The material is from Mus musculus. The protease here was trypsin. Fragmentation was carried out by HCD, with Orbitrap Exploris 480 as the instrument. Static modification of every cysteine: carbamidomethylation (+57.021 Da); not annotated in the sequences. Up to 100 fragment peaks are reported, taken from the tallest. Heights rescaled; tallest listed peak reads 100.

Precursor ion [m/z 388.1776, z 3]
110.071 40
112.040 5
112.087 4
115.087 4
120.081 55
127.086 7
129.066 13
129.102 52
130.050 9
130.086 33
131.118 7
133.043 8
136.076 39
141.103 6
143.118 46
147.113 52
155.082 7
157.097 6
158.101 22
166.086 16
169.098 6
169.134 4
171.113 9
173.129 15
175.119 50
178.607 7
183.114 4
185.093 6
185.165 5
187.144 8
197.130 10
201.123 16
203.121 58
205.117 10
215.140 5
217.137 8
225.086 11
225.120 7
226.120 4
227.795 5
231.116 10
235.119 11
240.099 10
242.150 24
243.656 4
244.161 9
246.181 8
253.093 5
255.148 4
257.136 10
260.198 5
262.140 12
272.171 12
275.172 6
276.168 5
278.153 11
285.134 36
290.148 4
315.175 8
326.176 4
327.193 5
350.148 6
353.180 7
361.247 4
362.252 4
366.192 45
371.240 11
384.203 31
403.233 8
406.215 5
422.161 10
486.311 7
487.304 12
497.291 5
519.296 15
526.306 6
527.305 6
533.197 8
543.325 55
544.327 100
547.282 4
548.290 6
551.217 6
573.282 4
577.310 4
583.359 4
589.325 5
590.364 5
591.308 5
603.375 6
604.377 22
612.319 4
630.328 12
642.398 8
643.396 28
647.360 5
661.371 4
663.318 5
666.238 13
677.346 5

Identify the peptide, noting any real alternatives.
HFVLDECDK
Match confidence: 99%
Other possibilities: -

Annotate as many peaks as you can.
110.071 is H immonium; 120.081 is F immonium; 129.102 is y1-H2O; 130.086 is y1-NH3; 133.043 is C(cam) immonium; 147.113 is y1; 257.136 is a2; 262.140 is y2; 285.134 is b2; 366.192 is b3-H2O; 384.203 is b3; 497.291 is b4; 533.197 is y4-H2O; 551.217 is y4; 612.319 is b5; 666.238 is y5

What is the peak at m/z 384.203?
Peak m/z 384.203 -> b3: the first 3 residues (HFV), charge 1+.

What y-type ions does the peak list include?
y1, y2, y4 and y5.

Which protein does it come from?
ATP-dependent RNA helicase DDX39A (Ddx39a, Q8VDW0), residues 191 to 199.

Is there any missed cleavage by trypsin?
Missed sites: 0.